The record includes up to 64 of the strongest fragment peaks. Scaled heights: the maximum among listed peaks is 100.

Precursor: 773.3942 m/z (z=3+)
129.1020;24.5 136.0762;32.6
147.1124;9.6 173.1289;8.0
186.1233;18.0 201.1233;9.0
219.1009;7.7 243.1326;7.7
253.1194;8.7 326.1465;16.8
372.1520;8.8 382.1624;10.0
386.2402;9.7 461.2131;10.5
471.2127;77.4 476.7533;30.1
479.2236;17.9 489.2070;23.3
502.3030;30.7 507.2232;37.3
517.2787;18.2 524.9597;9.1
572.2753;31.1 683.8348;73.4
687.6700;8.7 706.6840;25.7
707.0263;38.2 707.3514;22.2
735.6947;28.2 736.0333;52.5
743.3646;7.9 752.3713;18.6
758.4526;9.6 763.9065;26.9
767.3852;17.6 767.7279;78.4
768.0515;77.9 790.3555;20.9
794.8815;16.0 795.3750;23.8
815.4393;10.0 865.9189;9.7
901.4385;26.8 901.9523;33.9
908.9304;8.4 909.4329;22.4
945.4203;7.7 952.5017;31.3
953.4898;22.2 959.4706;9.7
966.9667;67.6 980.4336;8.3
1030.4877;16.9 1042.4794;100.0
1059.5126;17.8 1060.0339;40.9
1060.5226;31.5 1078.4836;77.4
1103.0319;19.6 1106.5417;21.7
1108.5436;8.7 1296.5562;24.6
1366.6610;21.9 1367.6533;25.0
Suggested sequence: ISGKMALNHPYFNDLDNQIK - secure
Mods: none | Formula: C103H160N28O31S | Monoisotopic mass: 2317.1525 Da | Share of listed intensity explained: 46% | Backbone bonds with an ion: 12 of 19 | From protein: Cyclin-dependent kinase 1 (CDK1, P06493) | Organism: Homo sapiens | Observed mass: 2317.161 Da | Stretches of unproven order: G3-K4, L7-N8, P10-Y11, N13-D14, L15-D16, N17-I19
Ions assigned: 147.1124 = y(1), 502.3030 = y(4), 959.4706 = y(8), 1106.5417 = y(9), 1366.6610 = y(11), 683.8348 = y(11)^2, 752.3713 = y(12)^2, 865.9189 = y(14)^2, 901.4385 = y(15)^2, 966.9667 = y(16)^2, 1059.5126 = y(18)^2, 706.6840 = y(18)^3, 1103.0319 = y(19)^2, 735.6947 = y(19)^3, 201.1233 = b(2), 386.2402 = b(4), 517.2787 = b(5), 815.4393 = b(8), 952.5017 = b(9), 476.7533 = b(9)^2, 794.8815 = b(14)^2, 908.9304 = b(16)^2, 129.1020 = y(1)-18, 743.3646 = y(12)-18^2, 173.1289 = a(2), 767.3852 = precursor-18^3, 767.7279 = precursor-17^3, 136.0762 = Y immonium, 736.0333 = y(19)^3 13C, 1367.6533 = y(11) 13C

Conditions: Material from Homo sapiens was analysed. Proteins were subjected to digestion with trypsin. Fragmentation was carried out by HCD.